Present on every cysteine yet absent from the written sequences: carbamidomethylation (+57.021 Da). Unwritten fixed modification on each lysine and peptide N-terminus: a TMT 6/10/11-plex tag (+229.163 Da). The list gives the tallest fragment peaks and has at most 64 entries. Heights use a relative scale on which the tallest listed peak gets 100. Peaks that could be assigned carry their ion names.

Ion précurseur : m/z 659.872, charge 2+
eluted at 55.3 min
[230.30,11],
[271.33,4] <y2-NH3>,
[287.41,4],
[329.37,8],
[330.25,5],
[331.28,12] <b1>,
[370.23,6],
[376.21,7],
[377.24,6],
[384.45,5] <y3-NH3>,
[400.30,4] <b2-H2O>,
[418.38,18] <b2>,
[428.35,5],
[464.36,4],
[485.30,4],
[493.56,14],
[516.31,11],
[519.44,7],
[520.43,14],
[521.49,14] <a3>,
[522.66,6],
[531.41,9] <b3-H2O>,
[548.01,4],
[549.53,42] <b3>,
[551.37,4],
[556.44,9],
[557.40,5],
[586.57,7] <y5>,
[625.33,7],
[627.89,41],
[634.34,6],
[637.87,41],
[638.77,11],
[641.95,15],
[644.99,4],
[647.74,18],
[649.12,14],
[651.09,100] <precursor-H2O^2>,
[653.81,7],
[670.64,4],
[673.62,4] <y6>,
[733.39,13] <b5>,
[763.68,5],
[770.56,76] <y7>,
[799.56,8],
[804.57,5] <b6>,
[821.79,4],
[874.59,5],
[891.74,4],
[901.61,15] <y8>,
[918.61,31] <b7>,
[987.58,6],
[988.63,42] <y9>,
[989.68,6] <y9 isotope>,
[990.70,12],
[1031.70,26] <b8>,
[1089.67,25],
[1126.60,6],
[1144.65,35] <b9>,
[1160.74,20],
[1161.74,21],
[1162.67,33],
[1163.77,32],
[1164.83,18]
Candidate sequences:
* TSMPSANIIR - 99%
PTMs: only the fixed ones
Chemical formula: C53[13C]4H100N15[15N]O17S
Cleavages seen: 9 of 9
Source protein: Bone morphogenetic protein 10 (Bmp10, Q9R229)
Location: 97-106
Protein's organism: Mus musculus
Observed mass: 1317.729 Da
Residues whose order the peaks leave open: none

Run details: The origin of the sample is Mus musculus. Recorded for this sample: strain: Diversity Outbred; material: heart; mixed in run: 10 mice of ages 6, 12 and 18 months, both sexes. Digestion of the proteins employed trypsin. Fragmentation was carried out by CID, with Orbitrap Fusion as the instrument. The fragment scans are low resolution (about ±0.5 m/z).